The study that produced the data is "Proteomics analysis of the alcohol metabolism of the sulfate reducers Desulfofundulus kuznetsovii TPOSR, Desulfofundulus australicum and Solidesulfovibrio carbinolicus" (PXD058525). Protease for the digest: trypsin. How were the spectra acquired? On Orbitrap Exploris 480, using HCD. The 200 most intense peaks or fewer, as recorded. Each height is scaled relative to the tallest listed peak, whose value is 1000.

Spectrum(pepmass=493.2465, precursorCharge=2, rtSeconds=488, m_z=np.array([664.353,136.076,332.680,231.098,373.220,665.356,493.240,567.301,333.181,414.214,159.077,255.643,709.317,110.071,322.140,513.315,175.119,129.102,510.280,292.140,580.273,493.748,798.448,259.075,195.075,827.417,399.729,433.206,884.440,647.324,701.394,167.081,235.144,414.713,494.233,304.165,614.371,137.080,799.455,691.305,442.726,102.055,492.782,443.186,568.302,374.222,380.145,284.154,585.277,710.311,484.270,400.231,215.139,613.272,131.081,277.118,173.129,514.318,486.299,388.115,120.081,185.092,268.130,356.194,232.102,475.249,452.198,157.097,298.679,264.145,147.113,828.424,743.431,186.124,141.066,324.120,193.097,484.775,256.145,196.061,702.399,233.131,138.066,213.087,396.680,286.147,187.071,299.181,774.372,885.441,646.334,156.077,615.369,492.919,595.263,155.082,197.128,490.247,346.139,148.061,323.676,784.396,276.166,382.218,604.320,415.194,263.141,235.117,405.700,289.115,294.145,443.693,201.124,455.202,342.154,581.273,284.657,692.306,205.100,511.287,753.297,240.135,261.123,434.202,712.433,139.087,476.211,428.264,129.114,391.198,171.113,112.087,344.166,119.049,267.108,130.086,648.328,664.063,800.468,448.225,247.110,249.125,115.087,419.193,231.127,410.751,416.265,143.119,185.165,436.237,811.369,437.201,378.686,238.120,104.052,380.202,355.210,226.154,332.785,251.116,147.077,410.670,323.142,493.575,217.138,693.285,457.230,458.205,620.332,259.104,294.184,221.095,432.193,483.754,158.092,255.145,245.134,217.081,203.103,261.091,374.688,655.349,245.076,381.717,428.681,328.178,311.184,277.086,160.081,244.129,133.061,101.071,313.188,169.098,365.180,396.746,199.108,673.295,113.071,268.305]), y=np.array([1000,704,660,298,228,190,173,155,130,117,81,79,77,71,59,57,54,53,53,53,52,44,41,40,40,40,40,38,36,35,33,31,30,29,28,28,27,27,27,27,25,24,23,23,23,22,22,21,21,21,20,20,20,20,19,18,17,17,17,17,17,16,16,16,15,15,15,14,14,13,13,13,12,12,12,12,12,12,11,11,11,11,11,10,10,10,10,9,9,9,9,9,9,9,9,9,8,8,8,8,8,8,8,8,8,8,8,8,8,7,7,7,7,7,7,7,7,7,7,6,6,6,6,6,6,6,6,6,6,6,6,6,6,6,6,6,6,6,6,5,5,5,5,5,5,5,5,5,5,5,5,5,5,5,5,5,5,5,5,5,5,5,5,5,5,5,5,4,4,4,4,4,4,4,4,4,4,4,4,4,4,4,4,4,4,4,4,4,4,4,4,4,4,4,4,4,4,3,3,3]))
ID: TGYPGHPTR
Probability correct: 99%
PTMs: none; Molecular formula: C43H64N14O13; Explained intensity: 66%; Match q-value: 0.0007; Observed mass: 984.478 Da
Fragment matches: 110.071 imm(H); 112.087 imm(R-NH3); 129.114 imm(R); 131.081 a2; 136.076 imm(Y); 137.080 imm(Y) M+1; 141.066 b2-H2O; 155.082 int. PG; 158.092 y1-NH3; 159.077 b2; 160.081 b2 M+1; 171.113 int. PT-CO; 175.119 y1; 193.097 int. GY-CO; 199.108 int. PT; 221.095 int. GY; 233.131 int. YP-CO; 235.117 int. HP; 255.643 y4++; 256.145 y4++ M+1; 261.123 int. YP; 276.166 y2; 284.154 y5++; 284.657 y5++ M+1; 292.140 int. PGH; 294.145 a3; 322.140 b3; 323.142 b3 M+1; 323.676 y6-H2O++; 332.680 y6++; 333.181 y6++ M+1; 355.210 y3-H2O; 356.194 y3-NH3; 373.220 y3; 374.222 y3 M+1; 391.198 a4; 405.700 y7-NH3++; 414.214 y7++; 414.713 y7++ M+1; 419.193 b4; 442.726 y8++; 455.202 int. YPGH; 458.205 b5-H2O; 476.211 b5; 510.280 y4; 511.287 y4 M+1; 567.301 y5; 568.302 y5 M+1; 585.277 a6; 595.263 b6-H2O; 613.272 b6; 647.324 y6-NH3; 648.328 y6-NH3 M+1; 664.353 y6; 665.356 y6 M+1; 811.369 b8; 827.417 y7; 828.424 y7 M+1; 884.440 y8; 885.441 y8 M+1